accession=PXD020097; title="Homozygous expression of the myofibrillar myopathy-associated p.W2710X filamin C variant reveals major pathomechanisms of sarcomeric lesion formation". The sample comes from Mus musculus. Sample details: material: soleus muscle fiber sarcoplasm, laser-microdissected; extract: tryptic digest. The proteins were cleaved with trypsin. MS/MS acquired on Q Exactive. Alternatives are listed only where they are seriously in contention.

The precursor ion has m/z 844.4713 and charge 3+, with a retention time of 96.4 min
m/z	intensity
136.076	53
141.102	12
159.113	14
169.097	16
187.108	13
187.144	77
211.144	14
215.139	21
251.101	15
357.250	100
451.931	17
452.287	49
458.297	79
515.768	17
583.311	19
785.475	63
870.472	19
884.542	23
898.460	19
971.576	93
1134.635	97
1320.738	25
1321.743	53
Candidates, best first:
- TIPALGLSTSGNVSVYSVDVITPLK: high
Formula: C114H191N27O37
Theoretical neutral mass: 2530.3894 Da
Backbone bonds with an ion: 8 of 24
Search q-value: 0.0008
Protein: Titin (Ttn, A2ASS6)
Organism: Mus musculus
Residues whose order the peaks leave open: T1-I2, P3-V13, S14-V15, D19-I21, P23-K25
What each peak is: 357.250 -> y3, 458.297 -> y4, 785.475 -> y7, 884.542 -> y8, 971.576 -> y9, 1134.635 -> y10, 1320.738 -> y12, 215.139 -> b2, 187.144 -> a2, 141.102 -> internal PA-CO, 159.113 -> internal VS-CO, 169.097 -> internal PA, 187.108 -> internal VS, 211.144 -> internal IP, 251.101 -> internal YS, 452.287 -> internal PALGL, 136.076 -> imm. Y